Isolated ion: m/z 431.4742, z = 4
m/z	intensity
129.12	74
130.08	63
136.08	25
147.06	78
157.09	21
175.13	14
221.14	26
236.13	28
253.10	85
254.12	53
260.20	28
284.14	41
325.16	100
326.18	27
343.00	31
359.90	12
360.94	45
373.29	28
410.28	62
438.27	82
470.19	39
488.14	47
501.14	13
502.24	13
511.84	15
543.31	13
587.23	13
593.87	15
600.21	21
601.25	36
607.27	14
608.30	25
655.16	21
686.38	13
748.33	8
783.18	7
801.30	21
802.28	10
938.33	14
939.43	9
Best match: RPAIVTFHDVGMDHK
Match probability: 0.99
Elemental formula: C76H119N23O21S
Calculated mass: 1721.8672 Da
Mass error: +0.3 ppm
Order not fixed by the main ion series: R1-A3, G11-D13
Assignments: y1+ +K = 147.06 | y2+ +H = 284.14 | y5+ +GMD = 587.23 | y6+ +V = 686.38 | y7+ +D = 801.30 | y8+ +H = 938.33 | y8++ = 470.19 | y9++ +F = 543.31 | y10++ +T = 593.87 | b3+ +RPA = 325.16 | b4+ +I = 438.27 | y7-H2O+ = 783.18 | b2-H2O+ = 236.13 | a1+ = 129.12 | a4+ = 410.28 | y7+ M+1 = 802.28 | y8+ M+1 = 939.43

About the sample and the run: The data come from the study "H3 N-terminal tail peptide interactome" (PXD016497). The sample derives from Xenopus laevis. Conditions of this sample: material: egg extract; extract: biotinylated H3.3 N-terminal tail peptide pull-down, streptavidin beads. Protein cleavage by trypsin. The fragmentation method was HCD, and the measurements were made on Orbitrap Fusion. Fragment tolerance: 0.5 m/z.